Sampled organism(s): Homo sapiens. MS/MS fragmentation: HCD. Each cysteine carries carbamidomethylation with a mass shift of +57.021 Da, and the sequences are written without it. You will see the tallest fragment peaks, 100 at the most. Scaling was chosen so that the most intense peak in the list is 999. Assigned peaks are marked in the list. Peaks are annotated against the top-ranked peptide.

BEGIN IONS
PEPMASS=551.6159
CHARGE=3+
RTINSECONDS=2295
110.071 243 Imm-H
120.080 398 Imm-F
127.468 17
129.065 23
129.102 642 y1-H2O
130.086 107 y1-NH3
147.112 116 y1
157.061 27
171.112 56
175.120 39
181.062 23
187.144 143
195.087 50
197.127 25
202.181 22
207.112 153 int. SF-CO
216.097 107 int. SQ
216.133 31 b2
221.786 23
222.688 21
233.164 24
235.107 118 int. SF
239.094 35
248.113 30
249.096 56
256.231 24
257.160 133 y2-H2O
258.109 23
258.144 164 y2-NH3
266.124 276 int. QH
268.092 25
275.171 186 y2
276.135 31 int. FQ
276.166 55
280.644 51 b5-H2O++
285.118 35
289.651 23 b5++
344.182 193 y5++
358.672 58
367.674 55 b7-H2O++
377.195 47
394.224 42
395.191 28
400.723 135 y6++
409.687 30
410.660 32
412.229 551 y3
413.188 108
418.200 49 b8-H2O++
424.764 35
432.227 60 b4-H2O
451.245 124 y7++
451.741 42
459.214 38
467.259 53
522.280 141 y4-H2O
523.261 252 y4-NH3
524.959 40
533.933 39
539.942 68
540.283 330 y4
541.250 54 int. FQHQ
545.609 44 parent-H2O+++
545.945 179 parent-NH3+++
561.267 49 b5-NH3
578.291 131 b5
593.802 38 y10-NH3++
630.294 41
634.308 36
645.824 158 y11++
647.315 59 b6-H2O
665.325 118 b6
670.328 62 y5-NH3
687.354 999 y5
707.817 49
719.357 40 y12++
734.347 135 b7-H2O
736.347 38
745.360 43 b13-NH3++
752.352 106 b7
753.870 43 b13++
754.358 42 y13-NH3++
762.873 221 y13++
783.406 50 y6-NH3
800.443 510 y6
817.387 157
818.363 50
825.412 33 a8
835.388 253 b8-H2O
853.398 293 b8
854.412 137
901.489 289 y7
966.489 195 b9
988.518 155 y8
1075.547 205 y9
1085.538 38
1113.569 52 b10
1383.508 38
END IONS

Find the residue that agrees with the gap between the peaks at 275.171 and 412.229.
For a gap of 137.058, the match is histidine (H), with residue mass 137.059.

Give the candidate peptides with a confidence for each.
KSFSQSSTLFQHQK
ID confidence: high

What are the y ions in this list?
y1, y2, y3, y4, y5, y6, y7, y8, y9, y11, y12 and y13.